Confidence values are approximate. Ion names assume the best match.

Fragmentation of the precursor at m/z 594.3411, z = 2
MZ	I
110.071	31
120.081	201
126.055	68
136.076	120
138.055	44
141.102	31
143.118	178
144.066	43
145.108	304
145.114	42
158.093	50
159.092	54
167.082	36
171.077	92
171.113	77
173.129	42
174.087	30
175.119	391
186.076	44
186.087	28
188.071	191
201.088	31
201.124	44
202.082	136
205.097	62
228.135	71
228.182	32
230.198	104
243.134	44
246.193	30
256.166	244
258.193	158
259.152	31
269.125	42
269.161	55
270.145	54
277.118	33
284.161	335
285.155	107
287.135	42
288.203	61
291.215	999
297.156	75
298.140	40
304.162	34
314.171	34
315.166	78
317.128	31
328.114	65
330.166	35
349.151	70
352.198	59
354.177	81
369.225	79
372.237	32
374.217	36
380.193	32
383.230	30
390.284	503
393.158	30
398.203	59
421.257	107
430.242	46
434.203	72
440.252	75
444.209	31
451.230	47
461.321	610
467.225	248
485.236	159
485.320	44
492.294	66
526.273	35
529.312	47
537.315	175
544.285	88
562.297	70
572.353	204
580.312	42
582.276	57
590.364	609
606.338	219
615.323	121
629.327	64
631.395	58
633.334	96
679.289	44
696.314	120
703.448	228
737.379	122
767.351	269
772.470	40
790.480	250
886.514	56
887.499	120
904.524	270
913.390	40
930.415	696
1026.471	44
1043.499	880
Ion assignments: 291.215 = y1 | 390.284 = y2 | 461.321 = y3 | 590.364 = y4 | 703.448 = y5 | 790.480 = y6 | 904.524 = y7 | 171.077 = b2 | 284.161 = b3 | 398.203 = b4 | 485.236 = b5 | 572.353 = y4-H2O | 772.470 = y6-H2O | 886.514 = y7-H2O | 887.499 = y7-NH3 | 380.193 = b4-H2O | 467.225 = b5-H2O | 580.312 = b6-H2O | 256.166 = a3 | 143.118 = internal GL-CO | 171.113 = internal GL | 173.129 = internal SL-CO | 174.087 = internal NS-CO | 201.088 = internal EA | 201.124 = internal SL | 202.082 = internal NS | 228.135 = internal LN | 243.134 = internal LE | 285.155 = internal GLN | 297.156 = internal LNS-H2O | 314.171 = internal LEA | 315.166 = internal LNS | 330.166 = internal SLE | 444.209 = internal NSLE | 145.108 = tag ion
Best candidate: (ac)-AGLNSLEAVK(itraq4)
Estimated probability: 0.99
Lower-ranked matches: -
Elemental formula: C49[13C]3H90N13[15N]O17
Calculated monoisotopic mass: 1186.6679 Da
Bond coverage: 8 of 9
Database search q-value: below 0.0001
Organism: Mus musculus

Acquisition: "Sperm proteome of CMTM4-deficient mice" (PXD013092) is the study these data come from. Sample: Mus musculus. Recorded for this sample: material: sperm; itraq mix: Cmtm4 knockout and wild type. For digestion, trypsin was used. For these measurements the instrument was Q Exactive.